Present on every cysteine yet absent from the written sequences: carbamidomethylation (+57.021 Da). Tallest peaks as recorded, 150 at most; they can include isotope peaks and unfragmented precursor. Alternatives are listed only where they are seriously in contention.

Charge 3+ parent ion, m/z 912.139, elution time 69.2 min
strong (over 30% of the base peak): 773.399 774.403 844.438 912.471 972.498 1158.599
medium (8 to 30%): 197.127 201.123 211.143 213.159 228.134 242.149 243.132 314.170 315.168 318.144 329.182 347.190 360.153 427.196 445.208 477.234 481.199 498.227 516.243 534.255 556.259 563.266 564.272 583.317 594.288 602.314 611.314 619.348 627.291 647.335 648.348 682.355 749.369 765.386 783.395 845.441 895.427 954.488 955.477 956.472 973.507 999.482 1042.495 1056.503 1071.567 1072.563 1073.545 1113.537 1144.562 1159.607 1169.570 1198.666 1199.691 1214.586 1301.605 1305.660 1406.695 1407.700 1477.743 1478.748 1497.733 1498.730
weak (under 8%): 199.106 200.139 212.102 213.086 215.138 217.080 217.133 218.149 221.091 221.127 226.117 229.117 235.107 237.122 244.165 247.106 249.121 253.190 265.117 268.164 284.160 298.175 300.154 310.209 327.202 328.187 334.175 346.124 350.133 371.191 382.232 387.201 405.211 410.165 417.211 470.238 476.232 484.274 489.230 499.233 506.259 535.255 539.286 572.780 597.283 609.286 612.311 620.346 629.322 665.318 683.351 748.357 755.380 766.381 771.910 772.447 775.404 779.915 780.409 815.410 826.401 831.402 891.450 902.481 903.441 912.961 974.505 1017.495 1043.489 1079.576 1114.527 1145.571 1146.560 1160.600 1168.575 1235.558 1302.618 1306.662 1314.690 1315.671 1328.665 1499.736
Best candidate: ALEYGLPASGNAIATFSVQAPISEEAK
Chance of being right: 99%
Elemental formula: C122H192N30O41 | Calculated monoisotopic mass: 2733.3861 Da | Intensity explained: 55% | Cleavages seen: 17 of 26 | Source protein: Heat shock protein Hsp70 (HSP70F, B7GE61) | Residues the ladder does not order: A1-E3, P7-A12, P21-I22, A26-K27
Annotation:
y(2)-18 200.139
y(2)-17 201.123
internal LP 211.143
internal LE-28 215.138
internal SE 217.080
y(2) 218.149
internal YG 221.091
internal TF-28 221.127
internal VQ 228.134
internal FS 235.107
internal LE 243.132
internal TF 249.121
internal GLP 268.164
internal PIS 298.175
b(3) 314.170
internal SVQ 315.168
y(3)-18 329.182
internal YGL 334.175
internal SEE 346.124
y(3) 347.190
internal EYG 350.133
y(7)^2 387.201
y(4) 476.232
b(4) 477.234
internal PASGNA 498.227
internal PASGNA isotope 499.233
a(5) 506.259
b(5)-18 516.243
b(5) 534.255
b(5) isotope 535.255
internal PISEE 556.259
y(5) 563.266
y(5) isotope 564.272
b(6)-18 629.322
b(6) 647.335
y(7)-18 755.380
y(7) 773.399
y(7) isotope 774.403
y(7) 2nd isotope 775.404
y(8) 844.438
y(8) isotope 845.441
y(9)-18 954.488
y(9)-17 955.477
y(9)-17 isotope 956.472
y(9) 972.498
y(9) isotope 973.507
y(9) 2nd isotope 974.505
b(11)-17 1056.503
y(10) 1071.567
y(10) isotope 1072.563
b(12) 1144.562
b(12) isotope 1145.571
y(11) 1158.599
y(11) isotope 1159.607
y(12) 1305.660
y(12) isotope 1306.662
b(14) 1328.665
y(13) 1406.695
y(13) isotope 1407.700
y(14) 1477.743
y(14) isotope 1478.748

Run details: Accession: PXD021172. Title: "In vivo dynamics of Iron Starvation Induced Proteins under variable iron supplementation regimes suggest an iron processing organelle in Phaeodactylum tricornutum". The origin of the sample is Phaeodactylum tricornutum. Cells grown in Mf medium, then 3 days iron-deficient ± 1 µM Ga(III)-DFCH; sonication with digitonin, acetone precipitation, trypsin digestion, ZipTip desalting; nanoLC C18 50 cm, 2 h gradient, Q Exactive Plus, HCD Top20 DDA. The enzyme used for digestion was trypsin. Spectra were acquired on Q Exactive Plus.